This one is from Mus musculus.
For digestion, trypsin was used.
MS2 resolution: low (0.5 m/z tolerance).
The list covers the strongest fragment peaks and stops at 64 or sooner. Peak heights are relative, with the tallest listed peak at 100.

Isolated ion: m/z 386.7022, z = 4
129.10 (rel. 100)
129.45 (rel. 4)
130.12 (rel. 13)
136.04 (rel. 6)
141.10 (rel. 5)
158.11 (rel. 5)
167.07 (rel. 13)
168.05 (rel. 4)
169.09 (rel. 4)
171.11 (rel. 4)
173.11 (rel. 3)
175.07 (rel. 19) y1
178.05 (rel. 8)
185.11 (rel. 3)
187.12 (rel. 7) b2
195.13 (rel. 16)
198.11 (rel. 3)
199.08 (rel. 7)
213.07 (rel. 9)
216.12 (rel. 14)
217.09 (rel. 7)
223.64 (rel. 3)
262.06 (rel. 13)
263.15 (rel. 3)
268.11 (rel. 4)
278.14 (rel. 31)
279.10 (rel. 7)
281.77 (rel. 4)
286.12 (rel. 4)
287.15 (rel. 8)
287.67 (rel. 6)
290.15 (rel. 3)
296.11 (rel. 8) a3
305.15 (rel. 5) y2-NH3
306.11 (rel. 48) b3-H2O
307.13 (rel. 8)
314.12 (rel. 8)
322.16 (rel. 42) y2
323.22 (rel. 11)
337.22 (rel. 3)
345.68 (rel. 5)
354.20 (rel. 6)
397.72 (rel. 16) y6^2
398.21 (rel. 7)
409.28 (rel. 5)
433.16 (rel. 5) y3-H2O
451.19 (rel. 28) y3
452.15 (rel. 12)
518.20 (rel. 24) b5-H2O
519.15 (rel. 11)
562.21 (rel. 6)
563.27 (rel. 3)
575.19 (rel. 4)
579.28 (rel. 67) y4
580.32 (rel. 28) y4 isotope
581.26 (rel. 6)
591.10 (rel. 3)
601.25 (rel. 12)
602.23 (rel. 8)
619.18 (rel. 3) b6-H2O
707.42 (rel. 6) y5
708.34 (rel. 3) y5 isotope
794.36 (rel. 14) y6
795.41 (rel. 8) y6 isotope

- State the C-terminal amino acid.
  It is arginine (R).

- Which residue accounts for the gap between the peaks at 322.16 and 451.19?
  Gap 129.03: glutamate (E), residue mass 129.04.

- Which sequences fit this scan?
  EGHPDTLSKKEFR
Conf.: 0.99

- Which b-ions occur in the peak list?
  b2.

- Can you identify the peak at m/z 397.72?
  The peak at m/z 397.72 comes from y6^2, that is, the last 6 residues (SKKEFR), charge 2+.

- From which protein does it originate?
  Protein S100-A9 (S100a9, P31725), residues 27 to 39.